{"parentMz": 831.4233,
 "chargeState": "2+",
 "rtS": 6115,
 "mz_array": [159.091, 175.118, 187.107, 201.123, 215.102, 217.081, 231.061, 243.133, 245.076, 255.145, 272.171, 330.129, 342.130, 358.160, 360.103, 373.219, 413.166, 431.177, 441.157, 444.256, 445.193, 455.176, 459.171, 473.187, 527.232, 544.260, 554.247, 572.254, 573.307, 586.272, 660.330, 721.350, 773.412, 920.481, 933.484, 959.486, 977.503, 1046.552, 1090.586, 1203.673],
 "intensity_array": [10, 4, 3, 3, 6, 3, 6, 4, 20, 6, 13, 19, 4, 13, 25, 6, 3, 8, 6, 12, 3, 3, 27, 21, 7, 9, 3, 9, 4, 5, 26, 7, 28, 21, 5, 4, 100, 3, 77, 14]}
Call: VDDEILGFISEATPR (99%)
Calculated mass: 1660.8308 Da | Precursor mass error: +0.7 ppm | Bonds covered: 12 of 14 | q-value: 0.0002 | Protein match: Solute carrier family 25 member 3 (Tmpo, A0A8I6AFR4) | Position in protein: 534-548 | Order not fixed by the main ion series: V1-D2, S10-E11
Fragment ions:
y(1): 175.118
a(2): 187.107
int. IS: 201.123
b(2): 215.102
int. SE: 217.081
int. DD: 231.061
int. EI: 243.133
int. DE: 245.076
y(2)-NH3: 255.145
y(2): 272.171
b(3): 330.129
int. DEI: 358.160
int. DDE: 360.103
y(3): 373.219
a(4): 431.177
b(4)-H2O: 441.157
y(4): 444.256
b(4): 459.171
int. DDEI: 473.187
a(5): 544.260
b(5)-H2O: 554.247
b(5): 572.254
y(6): 660.330
y(7): 773.412
y(8): 920.481
y(9)-H2O: 959.486
y(9): 977.503
y(10): 1090.586
y(11): 1203.673

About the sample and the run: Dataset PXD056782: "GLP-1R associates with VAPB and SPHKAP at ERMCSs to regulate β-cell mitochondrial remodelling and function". In terms of species, the sample is from Rattus norvegicus. The study asks how the activated GLP-1 receptor in pancreatic beta cells links to mitochondrial remodelling. Anti-FLAG co-immunoprecipitates from rat INS-1 832/3 cells stably expressing SNAP/FLAG-tagged human GLP-1R were analysed by label-free LC-MS/MS to define receptor interactors under vehicle versus brief agonist stimulation. enzyme=trypsin. Fragment spectra were generated by HCD and measured on Q Exactive.